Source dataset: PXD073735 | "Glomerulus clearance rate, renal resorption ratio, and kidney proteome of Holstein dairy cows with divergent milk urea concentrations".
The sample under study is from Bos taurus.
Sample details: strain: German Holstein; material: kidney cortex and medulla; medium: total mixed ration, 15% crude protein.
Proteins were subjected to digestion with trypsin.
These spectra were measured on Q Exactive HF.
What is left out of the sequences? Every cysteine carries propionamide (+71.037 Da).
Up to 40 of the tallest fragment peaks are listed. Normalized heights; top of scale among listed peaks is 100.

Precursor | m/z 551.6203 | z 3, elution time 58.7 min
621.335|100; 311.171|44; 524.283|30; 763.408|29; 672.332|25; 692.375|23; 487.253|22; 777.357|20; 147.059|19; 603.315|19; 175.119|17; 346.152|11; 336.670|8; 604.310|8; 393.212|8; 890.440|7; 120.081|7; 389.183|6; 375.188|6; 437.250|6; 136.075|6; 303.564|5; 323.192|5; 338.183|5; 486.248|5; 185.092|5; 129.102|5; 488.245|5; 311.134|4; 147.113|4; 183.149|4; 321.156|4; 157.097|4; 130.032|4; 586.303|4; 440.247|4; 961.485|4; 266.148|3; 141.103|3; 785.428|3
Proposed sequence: YPITQCLAAPSVYR (confidence 0.99)
PTMs: only the fixed ones | Chemical formula: C75H117N19O21S | Precursor mass error: -0.1 ppm | Matched intensity: 66% | Bonds covered: 9 of 13 | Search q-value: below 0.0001 | Source protein: Acyl-coenzyme A synthetase ACSM1, mitochondrial (ACSM1, Q9BEA2) | Measured neutral mass: 1651.839 Da
What each peak is:
mz,ion
175.119,y1
338.183,y2
437.250,y3
524.283,y4
621.335,y5
311.171,y5^2+
692.375,y6
763.408,y7
603.315,b5
777.357,b6
890.440,b7
961.485,b8
321.156,y2-NH3
604.310,y5-NH3
157.097,internal PS-CO
185.092,internal PS
136.075,Y immonium